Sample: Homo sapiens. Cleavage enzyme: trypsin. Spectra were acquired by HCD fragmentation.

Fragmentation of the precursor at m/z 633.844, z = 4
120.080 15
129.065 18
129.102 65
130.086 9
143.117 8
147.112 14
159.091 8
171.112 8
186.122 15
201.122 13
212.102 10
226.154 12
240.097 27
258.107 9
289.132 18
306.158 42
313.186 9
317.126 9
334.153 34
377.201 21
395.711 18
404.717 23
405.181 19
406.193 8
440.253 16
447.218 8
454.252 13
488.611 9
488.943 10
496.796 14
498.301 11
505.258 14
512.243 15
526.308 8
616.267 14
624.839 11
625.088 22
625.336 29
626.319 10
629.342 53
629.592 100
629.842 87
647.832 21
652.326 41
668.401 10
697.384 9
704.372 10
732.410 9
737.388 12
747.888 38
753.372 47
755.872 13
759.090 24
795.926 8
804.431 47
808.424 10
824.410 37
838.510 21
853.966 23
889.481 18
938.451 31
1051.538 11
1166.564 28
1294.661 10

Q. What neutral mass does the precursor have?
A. First m/z − 1.00728, then × 4: 2531.347 Da.

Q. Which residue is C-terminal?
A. Lysine (K).

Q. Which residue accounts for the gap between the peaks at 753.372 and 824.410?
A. The residue mass of alanine (A) is 71.037, which matches the gap of 71.038.

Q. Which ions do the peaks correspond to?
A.
- 147.112: y1+
- 377.201: y3+
- 505.258: y4+
- 652.326: y5+
- 753.372: y6+
- 824.410: y7+
- 938.451: y8+
- 1051.538: y9+
- 1166.564: y10+
- 1294.661: y11+
- 647.832: y11++
- 704.372: y12++
- 747.888: y13++
- 804.431: y14++
- 853.966: y15++
- 889.481: y16++
- 697.384: y19+++
- 759.090: y21+++
- 258.107: b2+
- 129.102: y1-H2O+
- 130.086: y1-NH3+
- 240.097: b2-H2O+
- 512.243: b5-H2O+
- 737.388: b7-H2O+
- 808.424: b8-H2O+
- 404.717: b8-H2O++
- 454.252: b9-H2O++
- 732.410: b14-H2O++
- 629.342: parent-H2O++++
- 629.592: parent-NH3++++
- 143.117: int(AV-CO)
- 171.112: int(AV)
- 186.122: int(GK)
- 201.122: int(IS)
- 226.154: int(PK)
- 313.186: int(KSP)
- 120.080: imm. F
- 629.842: parent-NH3++++ isotope

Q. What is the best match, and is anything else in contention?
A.
  EQGKSPKAVISIKDLNATFQTEK 99%

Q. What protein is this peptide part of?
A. Arf-GAP with dual PH domain-containing protein 2 (ADAP2, Q9NPF8), residues 169 to 191.